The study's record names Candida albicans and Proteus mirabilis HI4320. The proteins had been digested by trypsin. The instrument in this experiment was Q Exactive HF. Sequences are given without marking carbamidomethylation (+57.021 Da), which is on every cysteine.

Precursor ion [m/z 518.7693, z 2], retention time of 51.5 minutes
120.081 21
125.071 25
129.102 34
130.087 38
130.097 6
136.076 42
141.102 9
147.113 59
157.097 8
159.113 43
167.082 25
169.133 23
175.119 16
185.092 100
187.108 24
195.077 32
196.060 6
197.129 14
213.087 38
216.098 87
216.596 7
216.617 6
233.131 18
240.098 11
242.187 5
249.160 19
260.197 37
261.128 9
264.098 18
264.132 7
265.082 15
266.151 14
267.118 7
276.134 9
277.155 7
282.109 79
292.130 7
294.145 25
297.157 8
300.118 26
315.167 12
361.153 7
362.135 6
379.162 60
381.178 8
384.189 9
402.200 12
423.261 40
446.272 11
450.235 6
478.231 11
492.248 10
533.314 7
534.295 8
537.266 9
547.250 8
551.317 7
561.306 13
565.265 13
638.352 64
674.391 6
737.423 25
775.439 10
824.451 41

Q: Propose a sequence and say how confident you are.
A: DPSVSQYIK 99%

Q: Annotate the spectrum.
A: 129.10 -> y1-H2O | 130.09 -> y1-NH3 | 136.08 -> imm(Y) | 147.11 -> y1 | 159.11 -> int(SV-CO) | 185.09 -> a2 | 187.11 -> int(SV) | 195.08 -> b2-H2O | 213.09 -> b2 | 216.10 -> int(SQ) | 242.19 -> y2-H2O | 249.16 -> int(YI-CO) | 260.20 -> y2 | 264.13 -> int(QY-CO) | 277.16 -> int(YI) | 282.11 -> b3-H2O | 292.13 -> int(QY) | 297.16 -> int(VSQ-H2O) | 300.12 -> b3 | 315.17 -> int(VSQ) | 361.15 -> int(SQY-H2O) | 379.16 -> int(SQY) | 381.18 -> b4-H2O | 402.20 -> int(SVSQ) | 423.26 -> y3 | 478.23 -> int(VSQY) | 492.25 -> int(SQYI) | 534.30 -> y4-NH3 | 551.32 -> y4 | 638.35 -> y5 | 737.42 -> y6 | 824.45 -> y7